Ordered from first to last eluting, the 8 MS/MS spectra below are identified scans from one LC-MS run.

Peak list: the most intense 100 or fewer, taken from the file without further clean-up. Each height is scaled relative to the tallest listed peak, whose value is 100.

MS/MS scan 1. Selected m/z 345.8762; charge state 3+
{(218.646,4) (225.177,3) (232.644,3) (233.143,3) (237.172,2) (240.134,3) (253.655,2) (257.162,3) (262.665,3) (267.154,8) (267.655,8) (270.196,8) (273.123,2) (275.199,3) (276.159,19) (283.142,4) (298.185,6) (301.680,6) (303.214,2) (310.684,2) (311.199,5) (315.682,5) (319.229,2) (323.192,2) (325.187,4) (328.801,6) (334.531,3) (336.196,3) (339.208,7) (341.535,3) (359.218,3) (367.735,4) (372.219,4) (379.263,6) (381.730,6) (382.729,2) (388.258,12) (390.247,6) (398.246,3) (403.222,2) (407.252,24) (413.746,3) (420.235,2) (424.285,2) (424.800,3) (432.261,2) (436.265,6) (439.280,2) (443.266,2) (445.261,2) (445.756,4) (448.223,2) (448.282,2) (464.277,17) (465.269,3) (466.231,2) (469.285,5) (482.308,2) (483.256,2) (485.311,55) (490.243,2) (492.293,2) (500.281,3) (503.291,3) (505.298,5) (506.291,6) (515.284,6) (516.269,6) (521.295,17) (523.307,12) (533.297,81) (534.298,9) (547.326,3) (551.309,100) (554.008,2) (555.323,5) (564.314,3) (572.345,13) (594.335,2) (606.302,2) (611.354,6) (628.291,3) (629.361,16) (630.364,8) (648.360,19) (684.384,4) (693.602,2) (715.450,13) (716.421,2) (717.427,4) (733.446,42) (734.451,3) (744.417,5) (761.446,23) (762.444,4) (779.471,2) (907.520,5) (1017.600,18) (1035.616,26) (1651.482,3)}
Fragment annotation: 388.258 y3, 485.311 y4, 572.345 y5, 629.361 y6, 270.196 b2, 407.252 b3, 464.277 b4, 232.644 b4^2, 551.309 b5, 276.159 b5^2, 648.360 b6, 761.446 b7, 445.261 b8^2, 257.162 y2-H2O, 555.323 y5-NH3, 611.354 y6-H2O, 533.297 b5-H2O, 267.154 b5-H2O^2, 315.682 b6-H2O^2, 744.417 b7-NH3, 372.219 b7-H2O^2, 379.263 a3, 523.307 a5, 733.446 a7, 1035.616 precursor, 339.208 PLQ internal, 534.298 b5-H2O iso1, 630.364 y6 iso1, 734.451 a7 iso1, 762.444 b7 iso1
Peptide call: RIHGSPLQK [99%]
Modifications: none; Molecular formula: C45H78N16O12; Intensity explained: 67%

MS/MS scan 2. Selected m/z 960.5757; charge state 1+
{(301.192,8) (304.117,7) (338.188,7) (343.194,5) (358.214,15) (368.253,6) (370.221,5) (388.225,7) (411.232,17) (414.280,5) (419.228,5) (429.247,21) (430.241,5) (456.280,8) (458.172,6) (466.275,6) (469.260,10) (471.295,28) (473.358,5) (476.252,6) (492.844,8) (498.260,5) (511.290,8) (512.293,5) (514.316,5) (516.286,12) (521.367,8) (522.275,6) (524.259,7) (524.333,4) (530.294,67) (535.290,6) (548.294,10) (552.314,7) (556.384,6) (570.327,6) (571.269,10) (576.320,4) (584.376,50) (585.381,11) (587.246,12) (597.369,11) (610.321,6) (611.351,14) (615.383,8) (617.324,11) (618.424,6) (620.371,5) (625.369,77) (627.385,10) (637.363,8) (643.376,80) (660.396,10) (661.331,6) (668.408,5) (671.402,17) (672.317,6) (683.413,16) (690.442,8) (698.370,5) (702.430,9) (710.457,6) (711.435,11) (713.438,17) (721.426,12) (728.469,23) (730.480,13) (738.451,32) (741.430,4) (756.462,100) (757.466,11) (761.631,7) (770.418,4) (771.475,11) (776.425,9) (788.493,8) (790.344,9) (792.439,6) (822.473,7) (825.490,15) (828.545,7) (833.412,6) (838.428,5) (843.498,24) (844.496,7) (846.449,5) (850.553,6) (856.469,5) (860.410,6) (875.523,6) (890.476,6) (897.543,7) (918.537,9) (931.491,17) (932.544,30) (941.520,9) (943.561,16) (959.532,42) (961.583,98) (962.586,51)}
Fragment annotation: 660.396 y6, 788.493 y7, 301.192 b3, 429.247 b4, 530.294 b5, 643.376 b6, 756.462 b7, 843.498 b8, 514.316 y5-H2O, 771.475 y7-NH3, 411.232 b4-H2O, 625.369 b6-H2O, 738.451 b7-H2O, 825.490 b8-H2O, 615.383 a6, 728.469 a7, 943.561 precursor-NH3, 343.194 QTL internal, 358.214 KQT internal, 456.280 QTLI internal, 471.295 KQTL internal, 757.466 b7 iso1, 844.496 b8 iso1
Peptide call: TAKQTLISV [99%]
Modifications: none; Molecular formula: C42H77N11O14; Intensity explained: 42%

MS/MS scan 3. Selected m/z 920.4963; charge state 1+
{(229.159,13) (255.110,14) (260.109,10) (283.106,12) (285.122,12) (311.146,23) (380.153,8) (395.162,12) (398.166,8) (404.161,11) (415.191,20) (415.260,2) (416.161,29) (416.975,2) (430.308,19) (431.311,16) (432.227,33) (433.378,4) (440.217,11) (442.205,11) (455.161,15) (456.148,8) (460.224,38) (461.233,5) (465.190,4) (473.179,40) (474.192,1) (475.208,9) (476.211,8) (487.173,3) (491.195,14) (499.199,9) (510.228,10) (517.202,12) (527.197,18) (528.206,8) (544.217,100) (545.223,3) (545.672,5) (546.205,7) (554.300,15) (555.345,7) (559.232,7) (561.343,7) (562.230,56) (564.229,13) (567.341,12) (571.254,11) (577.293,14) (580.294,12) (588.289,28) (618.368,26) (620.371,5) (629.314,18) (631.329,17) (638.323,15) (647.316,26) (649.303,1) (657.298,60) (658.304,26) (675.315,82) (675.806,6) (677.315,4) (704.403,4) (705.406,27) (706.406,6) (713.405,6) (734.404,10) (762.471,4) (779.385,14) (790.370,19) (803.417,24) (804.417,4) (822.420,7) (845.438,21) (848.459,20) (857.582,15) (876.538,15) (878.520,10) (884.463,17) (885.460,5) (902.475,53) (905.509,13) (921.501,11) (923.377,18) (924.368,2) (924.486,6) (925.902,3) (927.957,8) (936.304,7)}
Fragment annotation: 430.308 y4, 561.343 y5, 618.368 y6, 705.406 y7, 491.195 b5, 562.230 b6, 675.315 b7, 803.417 b8, 473.179 b5-H2O, 544.217 b6-H2O, 657.298 b7-H2O, 647.316 a7, 902.475 precursor-H2O, 260.109 GMA internal, 404.161 QSGM internal, 545.223 b6-H2O iso1, 658.304 b7-H2O iso1, 706.406 y7 iso1, 804.417 b8 iso1
Peptide call: SQSGMALKV [99%]
Modifications: none; Molecular formula: C38H69N11O13S; Intensity explained: 42%

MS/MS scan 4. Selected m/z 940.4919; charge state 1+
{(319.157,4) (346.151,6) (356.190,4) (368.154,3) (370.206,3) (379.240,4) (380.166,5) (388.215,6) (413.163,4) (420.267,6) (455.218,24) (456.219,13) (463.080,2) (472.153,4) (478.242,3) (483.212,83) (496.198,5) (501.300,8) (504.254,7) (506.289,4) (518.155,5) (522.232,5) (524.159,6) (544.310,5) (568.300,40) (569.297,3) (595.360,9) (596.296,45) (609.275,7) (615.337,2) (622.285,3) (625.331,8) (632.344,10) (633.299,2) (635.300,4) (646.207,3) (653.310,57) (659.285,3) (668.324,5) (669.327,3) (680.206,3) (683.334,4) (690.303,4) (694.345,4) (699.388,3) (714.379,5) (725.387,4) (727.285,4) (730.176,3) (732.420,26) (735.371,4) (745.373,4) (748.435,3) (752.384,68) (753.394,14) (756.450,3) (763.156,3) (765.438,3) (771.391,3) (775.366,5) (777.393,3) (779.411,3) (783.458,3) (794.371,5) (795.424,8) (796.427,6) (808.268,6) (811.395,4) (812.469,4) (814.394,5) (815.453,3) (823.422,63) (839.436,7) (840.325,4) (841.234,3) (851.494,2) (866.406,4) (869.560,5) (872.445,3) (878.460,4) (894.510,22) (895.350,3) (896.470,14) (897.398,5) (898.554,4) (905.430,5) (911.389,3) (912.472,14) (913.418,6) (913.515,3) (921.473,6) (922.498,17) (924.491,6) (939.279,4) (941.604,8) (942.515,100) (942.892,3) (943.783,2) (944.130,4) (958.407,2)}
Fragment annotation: 595.360 y6, 732.420 y7, 346.151 b3, 483.212 b4, 596.296 b5, 653.310 b6, 752.384 b7, 823.422 b8, 635.300 b6-H2O, 455.218 a4, 568.300 a5, 625.331 a6, 795.424 a8, 922.498 precursor-H2O, 388.215 HHI internal, 456.219 a4 iso1, 569.297 a5 iso1, 753.394 b7 iso1, 796.427 a8 iso1
Peptide call: [Gln->pyro-Glu]-QPHHIGVAV [90%]
Modifications: cyclisation to pyroglutamate on the N-terminus; Molecular formula: C43H65N13O11; Intensity explained: 52%

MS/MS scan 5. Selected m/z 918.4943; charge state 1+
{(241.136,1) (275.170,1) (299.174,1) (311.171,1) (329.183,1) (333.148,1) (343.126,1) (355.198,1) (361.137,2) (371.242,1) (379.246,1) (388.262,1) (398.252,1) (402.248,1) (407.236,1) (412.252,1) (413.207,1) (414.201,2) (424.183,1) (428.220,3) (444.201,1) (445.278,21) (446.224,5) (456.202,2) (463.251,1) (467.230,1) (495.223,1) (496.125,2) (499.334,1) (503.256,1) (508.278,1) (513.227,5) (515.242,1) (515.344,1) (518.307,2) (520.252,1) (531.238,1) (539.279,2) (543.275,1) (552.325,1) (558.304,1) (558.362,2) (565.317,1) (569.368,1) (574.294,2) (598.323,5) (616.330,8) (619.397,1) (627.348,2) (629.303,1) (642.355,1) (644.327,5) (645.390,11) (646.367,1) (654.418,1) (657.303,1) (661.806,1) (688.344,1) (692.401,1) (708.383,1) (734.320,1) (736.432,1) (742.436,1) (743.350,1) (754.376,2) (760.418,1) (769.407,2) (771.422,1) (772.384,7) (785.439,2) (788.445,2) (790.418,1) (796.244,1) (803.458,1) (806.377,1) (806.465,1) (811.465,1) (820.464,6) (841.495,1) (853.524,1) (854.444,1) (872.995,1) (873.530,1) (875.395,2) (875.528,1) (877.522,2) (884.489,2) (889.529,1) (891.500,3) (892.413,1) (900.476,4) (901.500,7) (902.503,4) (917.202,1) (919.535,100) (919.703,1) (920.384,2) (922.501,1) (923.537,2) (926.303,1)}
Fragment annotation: 275.170 y2, 388.262 y3, 445.278 y4, 558.362 y5, 645.390 y6, 760.418 y7, 361.137 b4, 531.238 b6, 644.327 b7, 772.384 b8, 343.126 b4-H2O, 456.202 b5-H2O, 513.227 b6-H2O, 754.376 b8-H2O, 616.330 a7, 900.476 precursor-H2O, 299.174 GLQ internal, 412.252 IGLQ internal
Peptide call: ASDSIGLQK [99%]
Modifications: none; Molecular formula: C38H67N11O15; Intensity explained: 26%

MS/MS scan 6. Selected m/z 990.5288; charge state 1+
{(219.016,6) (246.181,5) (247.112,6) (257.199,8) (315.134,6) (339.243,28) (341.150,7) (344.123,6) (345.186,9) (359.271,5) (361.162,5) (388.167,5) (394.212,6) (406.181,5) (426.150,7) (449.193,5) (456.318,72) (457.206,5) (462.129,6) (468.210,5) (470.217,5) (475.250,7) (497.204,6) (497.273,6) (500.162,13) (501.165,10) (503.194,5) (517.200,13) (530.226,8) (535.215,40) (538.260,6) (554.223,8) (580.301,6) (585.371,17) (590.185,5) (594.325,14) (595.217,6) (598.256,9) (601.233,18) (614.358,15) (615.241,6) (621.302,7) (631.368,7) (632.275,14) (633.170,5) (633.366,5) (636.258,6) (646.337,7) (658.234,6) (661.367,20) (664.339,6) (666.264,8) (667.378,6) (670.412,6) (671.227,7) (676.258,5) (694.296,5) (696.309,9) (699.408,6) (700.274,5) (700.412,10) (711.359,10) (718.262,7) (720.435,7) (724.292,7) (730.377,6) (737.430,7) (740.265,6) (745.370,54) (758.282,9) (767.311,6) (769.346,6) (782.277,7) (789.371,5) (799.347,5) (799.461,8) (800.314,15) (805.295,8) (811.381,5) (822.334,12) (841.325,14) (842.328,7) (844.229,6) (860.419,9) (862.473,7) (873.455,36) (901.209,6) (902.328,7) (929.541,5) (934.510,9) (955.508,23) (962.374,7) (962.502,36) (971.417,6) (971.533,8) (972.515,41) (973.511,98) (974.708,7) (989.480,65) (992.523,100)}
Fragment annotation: 246.181 y2, 359.271 y3, 456.318 y4, 585.371 y5, 699.408 y6, 862.473 y7, 406.181 b3, 535.215 b4, 632.275 b5, 745.370 b6, 873.455 b7, 517.200 b4-H2O, 615.241 b5-NH3, 972.515 precursor-H2O, 973.511 precursor-NH3, 339.243 PLK internal, 341.150 NEP internal
Peptide call: QYNEPLKV [99%]
Modifications: none; Molecular formula: C45H71N11O14; Intensity explained: 36%

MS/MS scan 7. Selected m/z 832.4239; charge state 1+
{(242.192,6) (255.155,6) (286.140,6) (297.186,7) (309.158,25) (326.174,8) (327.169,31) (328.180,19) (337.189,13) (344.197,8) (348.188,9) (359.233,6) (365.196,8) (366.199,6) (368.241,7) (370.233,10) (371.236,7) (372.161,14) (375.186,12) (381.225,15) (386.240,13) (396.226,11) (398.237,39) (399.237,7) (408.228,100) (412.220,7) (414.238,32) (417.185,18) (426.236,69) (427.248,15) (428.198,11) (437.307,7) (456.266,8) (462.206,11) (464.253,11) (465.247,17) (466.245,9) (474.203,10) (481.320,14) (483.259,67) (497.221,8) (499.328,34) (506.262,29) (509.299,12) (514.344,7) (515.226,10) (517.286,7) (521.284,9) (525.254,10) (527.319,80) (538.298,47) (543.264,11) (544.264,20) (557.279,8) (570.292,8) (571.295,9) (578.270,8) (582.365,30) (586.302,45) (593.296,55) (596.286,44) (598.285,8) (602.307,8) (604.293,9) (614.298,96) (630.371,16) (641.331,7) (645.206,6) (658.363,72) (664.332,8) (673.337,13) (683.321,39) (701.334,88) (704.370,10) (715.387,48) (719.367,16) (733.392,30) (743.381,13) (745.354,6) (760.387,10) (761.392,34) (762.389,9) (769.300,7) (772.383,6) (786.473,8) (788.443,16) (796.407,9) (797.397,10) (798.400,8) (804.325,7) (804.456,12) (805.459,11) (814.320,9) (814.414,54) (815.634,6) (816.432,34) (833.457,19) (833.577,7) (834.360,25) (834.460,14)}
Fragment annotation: 506.262 y5, 593.296 y6, 664.332 y7, 761.392 y8, 327.169 b4, 426.236 b5, 483.259 b6, 614.298 b7, 701.334 b8, 743.381 y8-H2O, 309.158 b4-H2O, 408.228 b5-H2O, 465.247 b6-H2O, 596.286 b7-H2O, 683.321 b8-H2O, 398.237 a5, 586.302 a7, 673.337 a8, 814.414 precursor-H2O, 412.220 PASVG internal, 543.264 PASVGM internal, 399.237 a5 iso1, 466.245 b6-H2O iso1, 762.389 y8 iso1
Peptide call: APASVGMSL [99%]
Modifications: none; Molecular formula: C35H61N9O12S; Intensity explained: 46%

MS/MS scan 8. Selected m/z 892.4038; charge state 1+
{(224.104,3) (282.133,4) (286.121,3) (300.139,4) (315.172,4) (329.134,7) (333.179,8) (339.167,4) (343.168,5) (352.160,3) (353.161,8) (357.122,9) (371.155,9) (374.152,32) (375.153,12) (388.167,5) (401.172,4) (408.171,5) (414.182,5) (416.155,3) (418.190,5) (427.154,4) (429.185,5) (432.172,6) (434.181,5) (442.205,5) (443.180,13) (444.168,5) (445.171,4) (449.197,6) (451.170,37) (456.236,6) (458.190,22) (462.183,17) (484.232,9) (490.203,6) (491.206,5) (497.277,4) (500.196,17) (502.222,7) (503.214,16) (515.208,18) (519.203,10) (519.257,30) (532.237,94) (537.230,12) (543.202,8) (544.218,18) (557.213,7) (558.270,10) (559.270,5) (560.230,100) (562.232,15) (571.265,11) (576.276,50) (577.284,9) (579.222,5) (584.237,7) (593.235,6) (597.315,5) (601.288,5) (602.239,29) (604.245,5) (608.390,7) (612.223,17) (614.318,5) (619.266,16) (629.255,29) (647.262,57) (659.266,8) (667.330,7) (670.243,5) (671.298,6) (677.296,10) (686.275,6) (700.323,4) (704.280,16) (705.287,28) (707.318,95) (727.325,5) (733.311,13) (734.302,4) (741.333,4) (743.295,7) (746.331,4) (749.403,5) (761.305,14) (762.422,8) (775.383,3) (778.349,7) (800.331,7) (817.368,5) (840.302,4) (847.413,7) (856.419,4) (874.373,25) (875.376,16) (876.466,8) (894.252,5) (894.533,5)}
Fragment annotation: 333.179 y4, 519.257 y5, 576.276 y6, 707.318 y7, 374.152 b4, 560.230 b5, 647.262 b6, 704.280 b7, 761.305 b8, 315.172 y4-H2O, 558.270 y6-H2O, 817.368 y8-H2O, 357.122 b4-NH3, 543.202 b5-NH3, 629.255 b6-H2O, 686.275 b7-H2O, 743.295 b8-H2O, 532.237 a5, 619.266 a6, 733.311 a8, 375.153 MGW internal, 388.167 GWSG internal, 462.183 MGWS internal, 503.214 QMGW internal, 559.270 y6-H2O iso1, 577.284 y6 iso1, 734.302 a8 iso1
Peptide call: GQMGWSGGL [99%]
Modifications: none; Molecular formula: C38H57N11O12S; Intensity explained: 53%

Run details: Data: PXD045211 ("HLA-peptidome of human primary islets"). The sample was obtained from Homo sapiens. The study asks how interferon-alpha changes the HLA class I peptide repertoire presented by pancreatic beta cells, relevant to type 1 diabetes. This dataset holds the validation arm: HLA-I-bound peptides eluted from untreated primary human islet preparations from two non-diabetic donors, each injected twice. Conditions of this sample: material: pancreatic islets; clinical group: non-diabetic donor; treatment: none (untreated); extract: HLA class I-bound peptides (W6/32 immunoprecipitation). Keep in mind that nobody digested this sample with a protease before measuring it. Acquisition instrument: timsTOF SCP.